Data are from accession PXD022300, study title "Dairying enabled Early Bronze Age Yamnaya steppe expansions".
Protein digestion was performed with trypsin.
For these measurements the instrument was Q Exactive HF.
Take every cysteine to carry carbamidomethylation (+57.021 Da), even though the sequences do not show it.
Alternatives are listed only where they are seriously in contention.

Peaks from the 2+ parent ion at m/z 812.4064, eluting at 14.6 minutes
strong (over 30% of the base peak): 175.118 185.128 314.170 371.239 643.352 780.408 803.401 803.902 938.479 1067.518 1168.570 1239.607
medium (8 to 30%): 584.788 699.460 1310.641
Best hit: LAEAATESAHSGQPVR - 99%
PTMs: none; Chemical formula: C67H110N22O25; Monoisotopic mass: 1622.8012 Da; Precursor mass error: -1.8 ppm; Bonds covered: 10 of 15; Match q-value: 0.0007
Interpreted peaks: [(175.12, "y1 +R"), (371.24, "y3 +PV"), (643.35, "y6 +SGQ"), (780.41, "y7 +H"), (938.48, "y9 +SA"), (1067.52, "y10 +E"), (1168.57, "y11 +T"), (584.79, "y11^2+"), (1239.61, "y12 +A"), (1310.64, "y13 +A"), (185.13, "b2 +LA"), (314.17, "b3 +E"), (803.40, "parent-H2O^2+"), (803.90, "parent-H2O^2+ isotope")]